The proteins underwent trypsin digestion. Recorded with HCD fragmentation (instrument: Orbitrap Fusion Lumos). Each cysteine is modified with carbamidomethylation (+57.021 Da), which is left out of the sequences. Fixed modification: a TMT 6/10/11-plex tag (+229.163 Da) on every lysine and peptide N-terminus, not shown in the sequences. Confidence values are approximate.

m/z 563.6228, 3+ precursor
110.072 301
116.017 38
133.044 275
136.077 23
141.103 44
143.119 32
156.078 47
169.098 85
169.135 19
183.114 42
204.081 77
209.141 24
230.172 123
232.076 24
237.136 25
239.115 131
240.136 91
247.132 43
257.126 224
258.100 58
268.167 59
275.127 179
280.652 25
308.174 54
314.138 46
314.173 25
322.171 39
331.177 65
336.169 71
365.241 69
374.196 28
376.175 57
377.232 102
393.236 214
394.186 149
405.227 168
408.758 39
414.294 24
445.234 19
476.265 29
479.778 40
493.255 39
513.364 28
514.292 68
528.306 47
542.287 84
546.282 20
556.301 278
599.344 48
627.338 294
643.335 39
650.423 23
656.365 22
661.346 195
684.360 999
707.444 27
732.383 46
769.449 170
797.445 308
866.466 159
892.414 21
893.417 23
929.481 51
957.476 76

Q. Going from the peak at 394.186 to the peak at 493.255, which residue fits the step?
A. A residue mass of 99.068, that of valine (V), matches the observed gap of 99.069.

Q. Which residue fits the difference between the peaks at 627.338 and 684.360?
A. The gap is 57.022, which matches glycine (G), residue mass 57.021.

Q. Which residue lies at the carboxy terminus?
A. The residue is threonine (T).

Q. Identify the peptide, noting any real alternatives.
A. YYAGLCAPAVHHT
Certainty: very high
Could also be: none close

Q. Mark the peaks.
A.
- y2, 257.126
- y3, 394.186
- y4, 493.255
- y4^2+, 247.132
- y6, 661.346
- y6^2+, 331.177
- y7, 732.383
- y8, 892.414
- b1, 393.236
- b2, 556.301
- b3, 627.338
- b4, 684.360
- b5, 797.445
- b6, 957.476
- y2-H2O, 239.115
- y3-H2O, 376.175
- y5-H2O, 546.282
- y6-H2O, 643.335
- y6-H2O^2+, 322.171
- a1, 365.241
- a2, 528.306
- a3, 599.344
- a4, 656.365
- a5, 769.449
- a6, 929.481
- int. AP-CO, 141.103
- int. AP, 169.098
- int. CA-CO, 204.081
- int. VH-CO, 209.141
- int. CA, 232.076
- int. VH, 237.136
- int. APA, 240.136
- int. PAV, 268.167
- int. HH, 275.127
- int. AVH, 308.174
- int. VHH, 374.196
- int. PAVH, 405.227
- int. AVHH, 445.234
- int. PAVHH, 542.287
- H immonium, 110.072
- C(cam) immonium, 133.044
- Y immonium, 136.077
- tag ion, 230.172
- y8 iso1, 893.417

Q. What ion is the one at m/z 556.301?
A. m/z 556.301 represents b2, namely the first 2 residues (YY), charge 1+.

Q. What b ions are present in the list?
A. b1, b2, b3, b4, b5 and b6.

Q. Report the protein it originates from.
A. Urocanate reductase (Dhaf_4309, B8FUP4), residues 410 to 422.

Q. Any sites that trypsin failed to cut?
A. No.